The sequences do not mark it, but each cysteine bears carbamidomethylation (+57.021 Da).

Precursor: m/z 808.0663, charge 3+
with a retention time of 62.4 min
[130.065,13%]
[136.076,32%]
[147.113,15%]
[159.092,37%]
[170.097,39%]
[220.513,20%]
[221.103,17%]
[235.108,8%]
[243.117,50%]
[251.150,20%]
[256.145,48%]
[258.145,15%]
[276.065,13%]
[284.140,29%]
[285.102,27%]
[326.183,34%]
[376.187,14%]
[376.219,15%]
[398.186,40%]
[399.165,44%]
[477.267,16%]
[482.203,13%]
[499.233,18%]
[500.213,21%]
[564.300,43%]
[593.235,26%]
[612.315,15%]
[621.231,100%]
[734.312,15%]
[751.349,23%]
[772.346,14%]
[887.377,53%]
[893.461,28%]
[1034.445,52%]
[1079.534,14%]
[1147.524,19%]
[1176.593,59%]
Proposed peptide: M(ox)HITLCDFIVPWDTLSTTQK
Match probability: 99%
Modifications: oxidation on M1
Error: +2.6 ppm
Intensity explained: 65%
Bonds covered: 15 of 19
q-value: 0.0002
Protein: Metalloproteinase inhibitor 2 (TIMP2, F7BEE7)
Location: 203-222
Neutral mass: 2421.177 Da
Order not shown by the fragments: M1-H2, D13-L15, T18-Q19
Annotated peaks:
m/z 147.113: y1
m/z 376.219: y3
m/z 477.267: y4
m/z 564.300: y5
m/z 893.461: y8
m/z 1079.534: y9
m/z 1176.593: y10
m/z 285.102: b2
m/z 398.186: b3
m/z 499.233: b4
m/z 612.315: b5
m/z 772.346: b6
m/z 887.377: b7
m/z 1034.445: b8
m/z 1147.524: b9
m/z 258.145: y2-NH3
m/z 221.103: b2-CH4SO
m/z 251.150: internal-HI
m/z 256.145: internal-PW-CO
m/z 276.065: internal-CD
m/z 284.140: internal-PW
m/z 376.187: internal-DFI
m/z 399.165: internal-PWD
m/z 500.213: internal-PWDT
m/z 159.092: imm(W)

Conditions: Sample species: Equus caballus. Experimental condition: material: synovial fluid; health: osteochondrosis; extract: ProteoMiner low-abundance protein enrichment, on-bead tryptic digest. The proteins were cleaved with trypsin. Analysis was carried out on Q Exactive.